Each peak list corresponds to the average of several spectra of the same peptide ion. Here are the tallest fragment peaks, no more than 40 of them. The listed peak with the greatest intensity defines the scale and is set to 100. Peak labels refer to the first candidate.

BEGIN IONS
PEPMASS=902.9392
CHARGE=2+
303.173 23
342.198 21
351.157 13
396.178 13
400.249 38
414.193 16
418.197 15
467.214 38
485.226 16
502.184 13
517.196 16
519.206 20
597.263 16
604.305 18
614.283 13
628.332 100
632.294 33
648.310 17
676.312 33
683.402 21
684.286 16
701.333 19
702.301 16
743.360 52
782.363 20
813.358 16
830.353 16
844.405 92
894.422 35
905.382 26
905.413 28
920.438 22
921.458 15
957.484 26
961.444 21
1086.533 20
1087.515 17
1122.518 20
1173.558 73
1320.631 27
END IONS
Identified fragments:
y2	303.17
b4-H2O	396.18
b4	414.19
y3	418.20
b5-H2O	467.21
b5	485.23
a6	604.31
b6-H2O	614.28
y5	628.33
b6	632.29
b7-NH3	702.30
y6	743.36
b8-H2O	830.35
y7	844.41
p-NH3(2+)	894.42
y8	957.48
b9	961.44
y9	1086.53
y10	1173.56
y11	1320.63
Plausible peptides:
  EIGNAFSELTDPIDQR [very high, 99%]
Modified residues: none
Elemental formula: C77H121N21O29
Bond coverage: 10 of 15

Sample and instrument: Organism of origin: Zea mays. Ion dissociation was performed by CID.